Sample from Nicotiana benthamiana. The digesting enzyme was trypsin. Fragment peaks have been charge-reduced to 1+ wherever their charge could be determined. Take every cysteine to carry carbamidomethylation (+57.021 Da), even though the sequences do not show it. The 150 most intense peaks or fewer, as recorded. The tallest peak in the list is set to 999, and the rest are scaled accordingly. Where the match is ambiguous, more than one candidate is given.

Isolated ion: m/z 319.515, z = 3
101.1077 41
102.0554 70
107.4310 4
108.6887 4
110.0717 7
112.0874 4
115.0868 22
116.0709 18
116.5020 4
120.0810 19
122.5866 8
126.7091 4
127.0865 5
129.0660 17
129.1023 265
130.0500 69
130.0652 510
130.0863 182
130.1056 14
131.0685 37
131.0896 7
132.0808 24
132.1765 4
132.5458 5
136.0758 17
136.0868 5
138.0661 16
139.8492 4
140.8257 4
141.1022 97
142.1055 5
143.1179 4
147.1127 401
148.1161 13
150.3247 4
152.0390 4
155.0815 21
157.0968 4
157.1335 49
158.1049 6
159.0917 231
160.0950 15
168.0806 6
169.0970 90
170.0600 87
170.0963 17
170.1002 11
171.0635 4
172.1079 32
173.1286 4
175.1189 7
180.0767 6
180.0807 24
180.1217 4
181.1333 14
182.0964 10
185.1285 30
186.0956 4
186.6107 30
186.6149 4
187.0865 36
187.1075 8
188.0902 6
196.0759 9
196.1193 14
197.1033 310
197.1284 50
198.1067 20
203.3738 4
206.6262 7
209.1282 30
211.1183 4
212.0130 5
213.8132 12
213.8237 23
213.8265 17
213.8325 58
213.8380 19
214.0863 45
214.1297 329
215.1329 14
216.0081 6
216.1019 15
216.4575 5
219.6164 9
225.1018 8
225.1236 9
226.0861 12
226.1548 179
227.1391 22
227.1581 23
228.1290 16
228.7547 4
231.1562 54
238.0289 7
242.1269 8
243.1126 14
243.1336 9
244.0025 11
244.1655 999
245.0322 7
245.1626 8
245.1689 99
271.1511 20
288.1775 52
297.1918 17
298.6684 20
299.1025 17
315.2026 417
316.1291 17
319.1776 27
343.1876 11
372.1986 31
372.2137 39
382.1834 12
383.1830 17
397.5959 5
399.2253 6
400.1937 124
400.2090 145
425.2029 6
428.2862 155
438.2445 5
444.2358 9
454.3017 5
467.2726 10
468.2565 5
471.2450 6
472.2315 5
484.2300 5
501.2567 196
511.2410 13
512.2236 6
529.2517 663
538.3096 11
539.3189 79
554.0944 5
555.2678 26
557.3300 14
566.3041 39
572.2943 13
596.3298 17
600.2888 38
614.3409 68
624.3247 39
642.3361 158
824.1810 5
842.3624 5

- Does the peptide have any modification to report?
  No, none.

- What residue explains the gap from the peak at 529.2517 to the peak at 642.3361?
  gap=113.0844; residue=leucine or isoleucine (L/I); residue mass=113.0841

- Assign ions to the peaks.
  101.1077 imm(K), 102.0554 imm(E), 112.0874 imm(R-NH3), 122.5866 y2²⁺, 129.1023 y1-H2O, 130.0863 y1-NH3, 131.0896 y1-NH3 iso1, 141.1022 AP-CO internal, 142.1055 AP-CO internal iso1, 147.1127 y1, 148.1161 y1 iso1, 157.1335 LA-CO internal, 158.1049 y3²⁺, 159.0917 imm(W), 160.0950 imm(W) iso1, 169.0970 AP internal, 170.1002 AP internal iso1, 185.1285 LA internal, 196.1193 b2-H2O, 197.1033 b2-NH3, 198.1067 b2-NH3 iso1, 214.1297 b2, 215.1329 b2 iso1, 225.1236 EL-H2O internal, 226.1548 y2-H2O, 227.1391 y2-NH3, 227.1581 y2-H2O iso1, 243.1336 EL internal, 244.1655 y2, 245.1689 y2 iso1, 297.1918 y3-H2O, 315.2026 y3, 316.1291 WE internal, 343.1876 RW internal, 383.1830 b3-NH3, 400.2090 b3, 428.2862 y4, 472.2315 RWE internal, 501.2567 a4, 511.2410 b4-H2O, 512.2236 b4-NH3, 529.2517 b4, 539.3189 y5-H2O, 557.3300 y5, 614.3409 a5, 624.3247 b5-H2O, 642.3361 b5

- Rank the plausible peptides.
  GRWELAPK (confidence 99%)

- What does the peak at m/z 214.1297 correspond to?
  The annotation at m/z 214.1297 is b2, which stands for the first 2 residues (GR), charge 1+.

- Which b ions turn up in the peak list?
  b2, b3, b4 and b5.